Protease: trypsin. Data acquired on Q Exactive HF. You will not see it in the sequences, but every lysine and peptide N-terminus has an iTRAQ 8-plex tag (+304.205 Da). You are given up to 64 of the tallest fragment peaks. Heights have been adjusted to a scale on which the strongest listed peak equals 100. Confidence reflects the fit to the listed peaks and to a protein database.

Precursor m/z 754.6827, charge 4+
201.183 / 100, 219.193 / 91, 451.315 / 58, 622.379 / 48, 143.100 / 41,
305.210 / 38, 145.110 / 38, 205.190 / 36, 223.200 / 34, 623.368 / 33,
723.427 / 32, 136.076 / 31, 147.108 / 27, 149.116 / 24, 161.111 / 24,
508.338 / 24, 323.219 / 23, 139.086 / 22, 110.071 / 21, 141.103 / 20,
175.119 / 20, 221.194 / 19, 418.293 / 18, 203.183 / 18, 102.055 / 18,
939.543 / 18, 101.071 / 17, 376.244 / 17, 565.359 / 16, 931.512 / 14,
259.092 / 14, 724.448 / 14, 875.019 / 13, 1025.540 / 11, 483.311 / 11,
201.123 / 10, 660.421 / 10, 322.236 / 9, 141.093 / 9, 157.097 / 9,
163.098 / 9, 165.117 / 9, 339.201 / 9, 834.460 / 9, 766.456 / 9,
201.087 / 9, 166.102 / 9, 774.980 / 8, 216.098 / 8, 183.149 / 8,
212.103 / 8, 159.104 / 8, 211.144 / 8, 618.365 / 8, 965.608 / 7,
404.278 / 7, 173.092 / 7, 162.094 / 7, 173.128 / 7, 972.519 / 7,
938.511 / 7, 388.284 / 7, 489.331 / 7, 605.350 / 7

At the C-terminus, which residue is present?
Lysine [K].

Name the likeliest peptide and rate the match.
- KLDILQQTAEEISSQTGNK (prob. 0.99)

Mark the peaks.
451.315 → y1
565.359 → y2
622.379 → y3
723.427 → y4
938.511 → y6
1025.540 → y7
965.608 → b3
483.311 → b3++
660.421 → b6++
724.448 → b7++
774.980 → b8++
875.019 → b10++
939.543 → b11++
605.350 → y3-NH3
834.460 → y5-NH3
766.456 → b8-NH3++
101.071 → imm(Q)
102.055 → imm(E)
305.210 → intact tag

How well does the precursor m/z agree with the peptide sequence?
Error 0.0 ppm vs. calculated m/z 754.6827.

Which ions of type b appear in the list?
b3, b6, b7, b8, b10 and b11.